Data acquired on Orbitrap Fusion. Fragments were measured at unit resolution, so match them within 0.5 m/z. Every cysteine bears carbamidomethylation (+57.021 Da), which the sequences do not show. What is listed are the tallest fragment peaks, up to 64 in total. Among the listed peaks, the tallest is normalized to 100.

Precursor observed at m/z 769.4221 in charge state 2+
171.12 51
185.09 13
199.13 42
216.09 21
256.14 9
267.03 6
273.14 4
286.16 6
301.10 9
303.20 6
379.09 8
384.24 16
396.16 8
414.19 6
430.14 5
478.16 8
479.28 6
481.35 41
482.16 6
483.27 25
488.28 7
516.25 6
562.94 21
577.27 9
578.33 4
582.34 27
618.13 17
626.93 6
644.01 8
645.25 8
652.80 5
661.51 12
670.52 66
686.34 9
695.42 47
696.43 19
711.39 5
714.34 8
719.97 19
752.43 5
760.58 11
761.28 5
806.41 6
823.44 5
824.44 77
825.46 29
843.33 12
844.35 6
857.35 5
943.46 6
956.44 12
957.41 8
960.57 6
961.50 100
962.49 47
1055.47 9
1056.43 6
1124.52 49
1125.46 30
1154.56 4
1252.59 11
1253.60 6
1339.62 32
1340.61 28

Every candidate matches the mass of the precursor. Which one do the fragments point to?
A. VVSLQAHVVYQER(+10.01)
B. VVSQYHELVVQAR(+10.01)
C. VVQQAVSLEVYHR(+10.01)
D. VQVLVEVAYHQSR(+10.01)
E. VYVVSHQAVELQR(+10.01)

The answer is VVSQYHELVVQAR(+10.01), option B.

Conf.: almost certain, 99%
Fragment annotation: 185.09 y(1) | 256.14 y(2) | 384.24 y(3) | 483.27 y(4) | 582.34 y(5) | 695.42 y(6) | 824.44 y(7) | 961.50 y(8) | 481.35 y(8)^2+ | 1124.52 y(9) | 562.94 y(9)^2+ | 1252.59 y(10) | 626.93 y(10)^2+ | 1339.62 y(11) | 670.52 y(11)^2+ | 719.97 y(12)^2+ | 199.13 b(2) | 286.16 b(3) | 414.19 b(4) | 577.27 b(5) | 714.34 b(6) | 843.33 b(7) | 956.44 b(8) | 1055.47 b(9) | 1154.56 b(10) | 806.41 y(7)-H2O | 943.46 y(8)-H2O | 661.51 y(11)-H2O^2+ | 396.16 b(4)-H2O | 171.12 a(2) | 686.34 a(6) | 760.58 precursor-H2O^2+ | 578.33 b(5) iso1 | 696.43 y(6) iso1 | 825.46 y(7) iso1 | 844.35 b(7) iso1 | 957.41 b(8) iso1 | 962.49 y(8) iso1 | 1056.43 b(9) iso1 | 1125.46 y(9) iso1 | 1253.60 y(10) iso1 | 1340.61 y(11) iso1